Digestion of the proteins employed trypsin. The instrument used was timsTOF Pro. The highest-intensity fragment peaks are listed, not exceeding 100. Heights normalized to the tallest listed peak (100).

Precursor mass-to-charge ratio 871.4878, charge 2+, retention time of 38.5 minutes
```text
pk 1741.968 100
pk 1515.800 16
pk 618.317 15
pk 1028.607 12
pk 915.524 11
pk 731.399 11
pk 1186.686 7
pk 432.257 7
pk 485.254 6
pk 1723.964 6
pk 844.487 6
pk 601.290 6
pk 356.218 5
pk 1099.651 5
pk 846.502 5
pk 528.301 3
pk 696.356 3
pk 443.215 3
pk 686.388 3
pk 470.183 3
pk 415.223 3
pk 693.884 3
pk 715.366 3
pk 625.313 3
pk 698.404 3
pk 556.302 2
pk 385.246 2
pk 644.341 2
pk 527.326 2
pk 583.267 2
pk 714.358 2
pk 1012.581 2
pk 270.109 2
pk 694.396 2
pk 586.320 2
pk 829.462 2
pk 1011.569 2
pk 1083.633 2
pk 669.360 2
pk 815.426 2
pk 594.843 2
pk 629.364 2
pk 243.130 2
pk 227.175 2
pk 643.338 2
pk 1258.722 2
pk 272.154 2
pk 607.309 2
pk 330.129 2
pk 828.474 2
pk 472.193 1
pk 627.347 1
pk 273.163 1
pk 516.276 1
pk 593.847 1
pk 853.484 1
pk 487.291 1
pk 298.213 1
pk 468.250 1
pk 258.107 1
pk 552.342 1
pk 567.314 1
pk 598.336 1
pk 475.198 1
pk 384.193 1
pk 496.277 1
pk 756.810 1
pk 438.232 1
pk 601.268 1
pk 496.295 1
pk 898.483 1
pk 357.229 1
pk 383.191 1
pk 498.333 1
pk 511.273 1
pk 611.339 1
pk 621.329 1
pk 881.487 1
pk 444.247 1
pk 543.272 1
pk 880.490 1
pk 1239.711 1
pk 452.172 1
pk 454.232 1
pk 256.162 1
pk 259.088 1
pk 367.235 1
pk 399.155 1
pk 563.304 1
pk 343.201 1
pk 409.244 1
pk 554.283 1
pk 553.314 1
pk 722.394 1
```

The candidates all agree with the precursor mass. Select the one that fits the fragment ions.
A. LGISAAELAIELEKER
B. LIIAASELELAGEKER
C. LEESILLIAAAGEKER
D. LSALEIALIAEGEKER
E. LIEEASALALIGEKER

Choice E, LIEEASALALIGEKER. Count the b and y ions that match: 2 for A, 5 for B, 3 for C, 4 for D and 20 for E.

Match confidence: 0.99
Peaks accounted for:
| m/z | ion |
|---|---|
| 1741.968 | p |
| 1515.800 | y_14 |
| 618.317 | y_5 |
| 1028.607 | y_9 |
| 915.524 | y_8 |
| 731.399 | y_6 |
| 1186.686 | y_11 |
| 432.257 | y_3 |
| 485.254 | b_4 |
| 844.487 | y_7 |
| 601.290 | y_5-17 |
| 356.218 | b_3 |
| 1099.651 | y_10 |
| 528.301 | a_5 |
| 696.356 | b_7-18 |
| 443.215 | IEEA internal |
| 415.223 | y_3-17 |
| 693.884 | y_13^2 |
| 625.313 | b_6-18 |
| 556.302 | b_5 |
| 714.358 | b_7 |
| 1012.581 | b_10 13C |
| 1011.569 | b_10 |
| 629.364 | y_12^2 |
| 227.175 | b_2 |
| 643.338 | b_6 |
| 330.129 | EEA internal |
| 593.847 | y_11^2 |
| 298.213 | LAL internal |
| 898.483 | b_9 |
| 881.487 | b_9-18 13C |
| 880.490 | b_9-18 |
| 1239.711 | y_12-18 |